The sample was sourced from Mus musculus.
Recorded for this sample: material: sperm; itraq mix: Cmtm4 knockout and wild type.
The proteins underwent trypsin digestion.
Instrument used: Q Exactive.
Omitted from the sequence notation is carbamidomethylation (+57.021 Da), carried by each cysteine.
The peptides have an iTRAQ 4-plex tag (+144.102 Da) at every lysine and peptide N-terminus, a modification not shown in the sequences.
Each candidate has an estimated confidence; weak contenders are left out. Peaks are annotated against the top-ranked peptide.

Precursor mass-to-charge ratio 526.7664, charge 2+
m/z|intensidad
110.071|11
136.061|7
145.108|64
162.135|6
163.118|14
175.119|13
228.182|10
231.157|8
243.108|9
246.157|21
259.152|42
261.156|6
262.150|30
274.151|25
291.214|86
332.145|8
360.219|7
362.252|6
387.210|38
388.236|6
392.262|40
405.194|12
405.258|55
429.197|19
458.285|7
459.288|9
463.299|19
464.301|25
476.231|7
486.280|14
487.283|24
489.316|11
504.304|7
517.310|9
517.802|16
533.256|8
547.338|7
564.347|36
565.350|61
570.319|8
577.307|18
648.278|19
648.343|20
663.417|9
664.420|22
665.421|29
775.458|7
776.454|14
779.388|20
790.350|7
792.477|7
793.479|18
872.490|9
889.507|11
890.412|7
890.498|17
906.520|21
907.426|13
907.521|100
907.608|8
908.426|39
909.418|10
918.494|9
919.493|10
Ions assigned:
m/z 291.214: y1
m/z 405.258: y2
m/z 577.307: y4
m/z 648.343: y5
m/z 779.388: y6
m/z 274.151: b1
m/z 405.194: b2
m/z 476.231: b3
m/z 533.256: b4
m/z 648.278: b5
m/z 388.236: y2-17
m/z 246.157: a1
m/z 145.108: tag ion
Best match: EMAGDNK (0.99)
PTMs: only the fixed ones
Error: -2.8 ppm
Bond coverage: 6 of 6
Protein's organism: Mus musculus
Observed mass: 1051.518 Da
Residues whose order the peaks leave open: none